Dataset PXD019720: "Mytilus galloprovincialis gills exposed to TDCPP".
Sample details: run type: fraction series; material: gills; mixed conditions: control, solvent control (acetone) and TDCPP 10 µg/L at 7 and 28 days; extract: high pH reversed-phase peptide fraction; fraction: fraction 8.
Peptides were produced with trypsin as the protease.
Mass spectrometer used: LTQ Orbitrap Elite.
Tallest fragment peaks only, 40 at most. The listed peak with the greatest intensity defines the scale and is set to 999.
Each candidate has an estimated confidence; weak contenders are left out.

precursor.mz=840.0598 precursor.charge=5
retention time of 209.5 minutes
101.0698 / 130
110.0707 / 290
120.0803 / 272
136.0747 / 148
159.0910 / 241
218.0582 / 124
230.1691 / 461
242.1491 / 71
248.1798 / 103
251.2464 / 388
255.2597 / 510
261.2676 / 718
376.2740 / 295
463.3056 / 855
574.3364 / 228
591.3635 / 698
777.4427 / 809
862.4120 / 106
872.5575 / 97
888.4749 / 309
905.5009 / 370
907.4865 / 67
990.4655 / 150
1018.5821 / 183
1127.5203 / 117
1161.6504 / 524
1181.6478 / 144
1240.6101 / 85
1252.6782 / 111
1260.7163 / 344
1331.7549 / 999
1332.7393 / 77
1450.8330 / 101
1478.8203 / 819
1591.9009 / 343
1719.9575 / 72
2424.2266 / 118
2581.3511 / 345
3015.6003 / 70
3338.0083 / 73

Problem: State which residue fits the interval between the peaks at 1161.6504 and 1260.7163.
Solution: Delta = 99.0659; match: valine (V) (residue mass 99.0684).

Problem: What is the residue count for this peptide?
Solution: Its length is 28 residues.

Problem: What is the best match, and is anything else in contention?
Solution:
1. (tmt)-LK(tmt)GDSSDVAFIQEEMK(tmt)DHLLAYLQWQSK(tmt) (0.99)

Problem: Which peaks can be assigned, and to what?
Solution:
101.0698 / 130 Q immonium
110.0707 / 290 H immonium
120.0803 / 272 F immonium
136.0747 / 148 Y immonium
159.0910 / 241 W immonium
218.0582 / 124 n/a
230.1691 / 461 cleaved tag
242.1491 / 71 int. IQ
248.1798 / 103 n/a
251.2464 / 388 n/a
255.2597 / 510 n/a
261.2676 / 718 n/a
376.2740 / 295 y1
463.3056 / 855 y2
574.3364 / 228 y3-NH3
591.3635 / 698 y3
777.4427 / 809 y4
862.4120 / 106 n/a
872.5575 / 97 b4
888.4749 / 309 y5-NH3
905.5009 / 370 y5
907.4865 / 67 n/a
990.4655 / 150 n/a
1018.5821 / 183 y6
1127.5203 / 117 n/a
1161.6504 / 524 b7
1181.6478 / 144 y7
1240.6101 / 85 n/a
1252.6782 / 111 y8
1260.7163 / 344 b8
1331.7549 / 999 b9
1332.7393 / 77 n/a
1450.8330 / 101 a10
1478.8203 / 819 b10
1591.9009 / 343 b11
1719.9575 / 72 b12
2424.2266 / 118 n/a
2581.3511 / 345 b17
3015.6003 / 70 n/a
3338.0083 / 73 n/a

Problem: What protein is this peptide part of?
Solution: SH3 domain-containing protein (MGAL_10B073607, A0A8B6HA24), residues 271 to 298.

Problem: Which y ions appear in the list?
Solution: y1, y2, y3, y4, y5, y6, y7 and y8.